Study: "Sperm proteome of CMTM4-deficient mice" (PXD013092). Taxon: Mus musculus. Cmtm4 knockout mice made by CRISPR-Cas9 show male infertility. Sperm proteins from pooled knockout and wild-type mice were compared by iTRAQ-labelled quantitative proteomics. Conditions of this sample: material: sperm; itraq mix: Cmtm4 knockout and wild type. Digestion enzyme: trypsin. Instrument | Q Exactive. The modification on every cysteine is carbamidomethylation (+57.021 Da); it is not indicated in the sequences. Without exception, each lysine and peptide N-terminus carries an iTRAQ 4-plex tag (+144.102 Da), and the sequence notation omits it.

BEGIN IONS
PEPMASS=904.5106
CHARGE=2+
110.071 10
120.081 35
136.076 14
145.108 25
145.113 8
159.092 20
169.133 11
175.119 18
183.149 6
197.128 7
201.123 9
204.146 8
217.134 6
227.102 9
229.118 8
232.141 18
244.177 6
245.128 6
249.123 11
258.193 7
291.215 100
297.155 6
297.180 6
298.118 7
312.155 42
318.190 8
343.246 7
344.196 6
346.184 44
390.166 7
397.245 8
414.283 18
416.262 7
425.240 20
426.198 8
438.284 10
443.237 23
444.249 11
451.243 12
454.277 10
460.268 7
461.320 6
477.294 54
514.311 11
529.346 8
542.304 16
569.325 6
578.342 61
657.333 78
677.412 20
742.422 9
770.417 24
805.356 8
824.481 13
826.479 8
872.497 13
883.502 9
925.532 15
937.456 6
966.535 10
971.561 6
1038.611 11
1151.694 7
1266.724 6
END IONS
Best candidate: SNPVDILTFVTWK
Match probability: 99%
PTMs: only the fixed ones; Elemental formula: C80[13C]6H134N18[15N]2O22; Mass error: -3.2 ppm; Matched intensity: 74%; Bond coverage: 12 of 12; Source protein: L-lactate dehydrogenase (Ldhal6b, Q8BVP2); Species: Mus musculus; Measured neutral mass: 1807.007 Da; Specificity: one end was not made by the enzyme
Assignments: 291.215 = y1; 477.294 = y2; 578.342 = y3; 677.412 = y4; 824.481 = y5; 925.532 = y6; 1038.611 = y7; 1151.694 = y8; 1266.724 = y9; 232.141 = b1; 346.184 = b2; 443.237 = b3; 542.304 = b4; 657.333 = b5; 770.417 = b6; 883.502 = b7; 460.268 = y2-NH3; 966.535 = b8-H2O; 204.146 = a1; 318.190 = a2; 514.311 = a4; 742.422 = a6; 169.133 = internal-PV-CO; 197.128 = internal-PV; 201.123 = internal-VT; 229.118 = internal-DI; 249.123 = internal-TF; 312.155 = internal-PVD; 425.240 = internal-PVDI; 426.198 = internal-NPVD; 120.081 = imm(F); 159.092 = imm(W); 145.108 = tag ion